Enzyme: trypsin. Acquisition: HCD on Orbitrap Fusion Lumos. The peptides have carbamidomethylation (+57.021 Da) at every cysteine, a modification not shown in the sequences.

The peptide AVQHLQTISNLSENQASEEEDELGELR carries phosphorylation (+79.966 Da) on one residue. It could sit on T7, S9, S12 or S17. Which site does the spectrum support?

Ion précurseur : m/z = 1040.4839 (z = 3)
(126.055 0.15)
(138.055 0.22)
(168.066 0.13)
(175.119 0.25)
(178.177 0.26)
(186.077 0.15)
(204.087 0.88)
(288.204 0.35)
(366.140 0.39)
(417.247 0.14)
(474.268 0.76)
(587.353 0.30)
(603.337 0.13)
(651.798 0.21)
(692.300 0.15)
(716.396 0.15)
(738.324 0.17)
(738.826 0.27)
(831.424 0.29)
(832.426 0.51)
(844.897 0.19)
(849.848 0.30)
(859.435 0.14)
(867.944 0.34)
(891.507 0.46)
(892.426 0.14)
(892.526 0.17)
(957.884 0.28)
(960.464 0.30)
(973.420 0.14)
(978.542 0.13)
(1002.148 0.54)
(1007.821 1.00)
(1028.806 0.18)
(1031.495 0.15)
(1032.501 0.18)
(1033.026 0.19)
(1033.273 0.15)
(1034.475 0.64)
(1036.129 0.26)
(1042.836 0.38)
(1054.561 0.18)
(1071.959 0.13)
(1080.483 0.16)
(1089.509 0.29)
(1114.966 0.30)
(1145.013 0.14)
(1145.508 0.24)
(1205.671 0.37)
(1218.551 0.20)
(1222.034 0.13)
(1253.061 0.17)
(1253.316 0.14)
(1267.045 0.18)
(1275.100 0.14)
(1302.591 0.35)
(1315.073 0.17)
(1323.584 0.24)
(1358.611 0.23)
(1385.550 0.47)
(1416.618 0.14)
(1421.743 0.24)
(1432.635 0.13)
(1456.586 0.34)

S17 is the modified position, so the peptide reads AVQHLQTISNLSENQAS[+79.9663]EEEDELGELR. The ions b15(2+) at 832.426, y11 at 1385.550 and y12 at 1456.586 fit S17 and not S12. S17, not S9, is consistent with b15(2+) at 832.426, b11 at 1205.671 and y11 at 1385.550. The signal assigned to b15(2+) at 832.426, b8 at 891.507 and y11 at 1385.550 is compatible with S17 and not with T7.

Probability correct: 98%
Peak labels: 175.119 -> y1, 288.204 -> y2, 417.247 -> y3, 474.268 -> y4, 587.353 -> y5, 716.396 -> y6, 831.424 -> y7, 960.464 -> y8, 1089.509 -> y9, 1218.551 -> y10, 1385.550 -> y11, 1456.586 -> y12, 849.848 -> y14(2+), 957.884 -> y16(2+), 1114.966 -> y19(2+), 1222.034 -> y21(2+), 891.507 -> b8, 978.542 -> b9, 1205.671 -> b11, 603.337 -> b11(2+), 1421.743 -> b13, 832.426 -> b15(2+), 867.944 -> b16(2+), 1080.483 -> b19(2+), 1145.013 -> b20(2+), 1267.045 -> b22(2+), 1323.584 -> b23(2+), 1416.618 -> b25(2+), 1358.611 -> y12-98, 859.435 -> b16-17(2+), 1031.495 -> b19-98(2+), 1315.073 -> b23-17(2+), 1007.821 -> precursor-98(3+), 1034.475 -> precursor-18(3+), 1145.508 -> b20(2+) isotope